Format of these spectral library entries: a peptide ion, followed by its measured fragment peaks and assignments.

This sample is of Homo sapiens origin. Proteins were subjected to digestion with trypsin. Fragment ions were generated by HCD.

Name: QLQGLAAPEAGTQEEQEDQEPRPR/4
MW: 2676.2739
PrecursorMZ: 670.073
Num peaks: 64
101.07 19 a1
120.08 17
136.08 58
145.10 39
147.11 18
173.09 43
175.12 14 y1
197.13 16
199.11 35 int(PE-CO)
214.15 13 a2
227.10 64 int(PE)
242.15 24 b2
247.14 12
263.17 20 y4^2
272.17 17 y2
298.14 24 int(APE)
310.17 22
353.18 22 b3-NH3
369.22 42
391.72 23 y6^2
410.20 31 b4-NH3
431.15 20
449.16 12
523.29 15 b5-NH3
525.32 24 y4
530.22 15
538.26 14
572.31 36
577.78 13 y9^2
583.92 70
593.35 13
594.32 21 b6-NH3
603.78 22
606.92 20
611.35 29 b6
612.93 26
642.30 33 y10^2
659.97 43
660.30 71
660.81 13
664.37 20 b7-H2O
665.97 100 y17^3
682.39 29 b7
704.81 15
706.82 39 y11^2
726.37 14
758.41 29
762.33 35 y12-NH3^2
770.86 23 y12^2
782.43 19 y6
821.37 20 y13^2
826.85 20
840.88 14 y14-H2O^2
849.89 70 y14^2
875.37 47
876.39 27
876.90 20
885.40 90 y15^2
918.89 31
940.92 17 y16-H2O^2
949.92 26 y16^2
989.45 21 y17-H2O^2
998.45 54 y17^2
1075.51 21
Certainty: 99%

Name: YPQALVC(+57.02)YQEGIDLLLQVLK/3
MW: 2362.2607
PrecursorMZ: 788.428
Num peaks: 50
201.12 7 int(ID-CO)
206.45 5
226.12 6 int(PQ)
229.12 6 int(ID)
242.93 6
258.11 7 int(QE)
260.20 11 y2
286.14 11 int(GID)
291.21 5
292.13 5 int(YQ)
296.11 7 int(C(+57.02)Y-CO)
297.16 10 int(PQA)
298.91 5
324.10 6 int(C(+57.02)Y)
341.22 6 int(LQV)
342.20 10 int(IDL)
359.26 23 y3
389.04 6
397.91 7
410.24 10 int(PQAL)
415.18 7 int(EGID)
454.30 7 int(LLQV)
470.30 7 y4-NH3
487.32 32 y4
509.31 12 int(PQALV)
545.31 9 a5
573.30 29 b5
600.41 58 y5
644.38 9 a6
672.37 54 b6
683.39 9
713.49 49 y6
741.39 10
742.38 9
826.58 28 y7
832.41 53 b7
912.75 8
941.60 100 y8
943.62 9
995.47 15 b8
1054.68 9 y9
1111.70 44 y10
1123.53 13 b9
1124.52 23
1240.76 43 y11
1252.54 8
1253.59 9
1309.58 21 b11
1310.58 29 b11 isotope
2098.34 10
Certainty: 98%

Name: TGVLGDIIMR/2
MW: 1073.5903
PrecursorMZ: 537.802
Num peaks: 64
110.07 5
120.08 12
129.10 5
131.08 5 a2
133.06 5
136.08 8
147.11 2
149.04 2
159.08 27 b2
159.09 9
167.06 9
173.13 6
175.12 11 y1
185.16 7 int(VL-CO)
201.12 17
213.12 16
213.16 3 int(VL)
223.06 2
230.15 6 a3
239.09 3
258.14 51 b3
266.16 3
284.01 1
284.17 5
286.14 5 int(LGD)
289.13 3 y2-NH3
299.06 30
301.06 18
301.13 4
306.16 4 y2
343.23 3 a4
344.98 1
346.97 1
359.03 3
361.03 4
371.23 5 b4
374.90 3
399.22 3 int(LGDI)
409.23 1 y7^2
415.04 4
416.04 8
417.04 9
419.24 7 y3
448.19 1
452.88 4
454.97 2
464.96 3
526.71 1
528.80 2 prec-H2O^2
532.33 26 y4
539.71 2
594.30 3
610.29 4
647.35 13 y5
689.36 2
690.38 2
704.37 100 y6
760.40 4
817.46 79 y7
837.40 3
873.49 3
916.53 7 y8
934.45 3
973.55 6 y9
Certainty: 99%